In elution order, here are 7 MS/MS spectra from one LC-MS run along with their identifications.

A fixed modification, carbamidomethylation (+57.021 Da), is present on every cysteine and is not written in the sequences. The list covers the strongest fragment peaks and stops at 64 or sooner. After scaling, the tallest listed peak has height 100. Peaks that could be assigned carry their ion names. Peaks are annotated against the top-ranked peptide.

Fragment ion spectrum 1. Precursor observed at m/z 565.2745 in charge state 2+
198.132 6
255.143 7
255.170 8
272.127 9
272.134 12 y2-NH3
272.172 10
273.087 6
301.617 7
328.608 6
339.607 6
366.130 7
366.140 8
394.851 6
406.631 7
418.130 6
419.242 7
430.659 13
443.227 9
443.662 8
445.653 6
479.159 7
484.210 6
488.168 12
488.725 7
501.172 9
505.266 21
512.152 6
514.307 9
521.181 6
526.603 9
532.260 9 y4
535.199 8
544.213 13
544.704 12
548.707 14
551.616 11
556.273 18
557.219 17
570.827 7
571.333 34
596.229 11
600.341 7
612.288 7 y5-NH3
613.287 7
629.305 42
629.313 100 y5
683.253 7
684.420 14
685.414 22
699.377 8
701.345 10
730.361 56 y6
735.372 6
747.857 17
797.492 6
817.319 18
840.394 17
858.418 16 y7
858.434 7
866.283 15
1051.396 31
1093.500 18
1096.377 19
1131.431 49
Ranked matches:
* GDVQTPGWNR	fairly confident, 90%

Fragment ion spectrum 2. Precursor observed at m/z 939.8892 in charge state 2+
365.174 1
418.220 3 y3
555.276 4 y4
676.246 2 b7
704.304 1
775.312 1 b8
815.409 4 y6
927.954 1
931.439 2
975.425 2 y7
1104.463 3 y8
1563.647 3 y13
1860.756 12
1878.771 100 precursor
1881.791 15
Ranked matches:
* EADGTDSVECPYHGWR	fairly confident, 90%

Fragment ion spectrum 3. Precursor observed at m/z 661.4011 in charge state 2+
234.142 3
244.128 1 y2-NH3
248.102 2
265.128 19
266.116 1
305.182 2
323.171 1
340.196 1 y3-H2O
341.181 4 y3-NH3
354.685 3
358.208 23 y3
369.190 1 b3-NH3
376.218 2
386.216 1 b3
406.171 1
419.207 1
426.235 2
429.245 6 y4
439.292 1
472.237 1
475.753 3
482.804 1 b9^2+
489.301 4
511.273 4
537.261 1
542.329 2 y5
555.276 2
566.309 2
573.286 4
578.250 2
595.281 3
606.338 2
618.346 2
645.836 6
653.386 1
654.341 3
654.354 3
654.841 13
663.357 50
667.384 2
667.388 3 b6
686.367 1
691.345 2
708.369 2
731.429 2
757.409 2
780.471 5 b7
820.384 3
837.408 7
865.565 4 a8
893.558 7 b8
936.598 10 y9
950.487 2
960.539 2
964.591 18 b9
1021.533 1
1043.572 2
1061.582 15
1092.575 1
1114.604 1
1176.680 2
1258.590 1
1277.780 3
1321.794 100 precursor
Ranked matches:
* TQRPALILAPNK	fairly confident, 90%

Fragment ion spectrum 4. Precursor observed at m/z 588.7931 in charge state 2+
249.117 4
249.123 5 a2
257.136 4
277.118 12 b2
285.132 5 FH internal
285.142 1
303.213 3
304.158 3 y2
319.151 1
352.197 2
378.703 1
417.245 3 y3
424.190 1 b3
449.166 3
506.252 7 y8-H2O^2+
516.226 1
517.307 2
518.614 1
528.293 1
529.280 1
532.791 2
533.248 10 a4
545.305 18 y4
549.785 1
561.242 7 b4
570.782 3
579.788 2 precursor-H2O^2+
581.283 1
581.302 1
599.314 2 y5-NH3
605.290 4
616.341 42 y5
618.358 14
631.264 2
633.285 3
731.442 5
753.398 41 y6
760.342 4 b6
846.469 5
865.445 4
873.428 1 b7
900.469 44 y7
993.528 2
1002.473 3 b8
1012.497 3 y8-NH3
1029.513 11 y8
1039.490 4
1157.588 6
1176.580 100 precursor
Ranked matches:
* FEFHAQIER	confident, 99%

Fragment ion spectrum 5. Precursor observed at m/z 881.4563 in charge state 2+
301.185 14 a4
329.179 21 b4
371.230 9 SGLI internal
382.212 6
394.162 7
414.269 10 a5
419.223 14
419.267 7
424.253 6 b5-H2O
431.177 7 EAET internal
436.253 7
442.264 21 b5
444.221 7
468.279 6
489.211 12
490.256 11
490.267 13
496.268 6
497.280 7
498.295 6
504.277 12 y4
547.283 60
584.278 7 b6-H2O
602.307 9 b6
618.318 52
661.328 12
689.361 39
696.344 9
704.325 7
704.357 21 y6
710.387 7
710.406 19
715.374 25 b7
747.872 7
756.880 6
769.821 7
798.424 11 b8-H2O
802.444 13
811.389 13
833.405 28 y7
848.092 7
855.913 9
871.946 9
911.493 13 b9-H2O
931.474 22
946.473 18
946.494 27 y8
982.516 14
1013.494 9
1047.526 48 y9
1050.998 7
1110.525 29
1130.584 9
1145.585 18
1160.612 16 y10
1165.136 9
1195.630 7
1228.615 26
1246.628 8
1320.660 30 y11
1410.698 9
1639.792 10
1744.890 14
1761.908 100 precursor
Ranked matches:
* ASGLICLTLEAETIDR	confident, 99%

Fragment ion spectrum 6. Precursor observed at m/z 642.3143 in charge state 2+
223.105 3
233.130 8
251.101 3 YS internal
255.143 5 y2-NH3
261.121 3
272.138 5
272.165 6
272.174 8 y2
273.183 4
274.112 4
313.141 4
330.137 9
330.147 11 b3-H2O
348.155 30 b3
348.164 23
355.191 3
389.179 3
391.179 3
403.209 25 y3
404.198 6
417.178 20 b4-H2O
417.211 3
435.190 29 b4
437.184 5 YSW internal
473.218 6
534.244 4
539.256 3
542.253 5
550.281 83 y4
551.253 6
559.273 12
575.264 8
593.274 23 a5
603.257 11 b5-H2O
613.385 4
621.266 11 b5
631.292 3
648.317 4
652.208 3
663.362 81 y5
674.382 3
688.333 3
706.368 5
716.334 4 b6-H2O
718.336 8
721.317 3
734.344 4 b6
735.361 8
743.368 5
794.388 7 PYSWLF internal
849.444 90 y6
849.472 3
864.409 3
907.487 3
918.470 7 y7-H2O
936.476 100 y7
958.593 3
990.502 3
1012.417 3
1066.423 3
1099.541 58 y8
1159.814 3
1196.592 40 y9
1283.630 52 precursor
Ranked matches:
* SPYSWLFMPR	confident, 99%

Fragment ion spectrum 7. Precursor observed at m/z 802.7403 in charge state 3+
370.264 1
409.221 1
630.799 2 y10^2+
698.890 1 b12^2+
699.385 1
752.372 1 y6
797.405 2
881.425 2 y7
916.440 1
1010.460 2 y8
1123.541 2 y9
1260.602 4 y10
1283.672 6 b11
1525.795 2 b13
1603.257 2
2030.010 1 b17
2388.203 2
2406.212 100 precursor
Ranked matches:
* IVRDDVFTSIHIEEFEVMAR	fairly confident, 90%

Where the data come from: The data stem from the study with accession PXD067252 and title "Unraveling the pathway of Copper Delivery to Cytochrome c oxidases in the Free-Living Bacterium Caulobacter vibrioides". The material is from Caulobacter vibrioides NA1000. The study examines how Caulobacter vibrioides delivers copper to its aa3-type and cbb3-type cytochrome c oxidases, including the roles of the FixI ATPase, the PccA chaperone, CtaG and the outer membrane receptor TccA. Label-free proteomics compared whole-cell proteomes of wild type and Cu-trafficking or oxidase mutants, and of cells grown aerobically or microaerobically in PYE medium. The sample: strain: NA1000; material: whole cells. Proteins were subjected to digestion with trypsin. Data acquired on timsTOF Pro.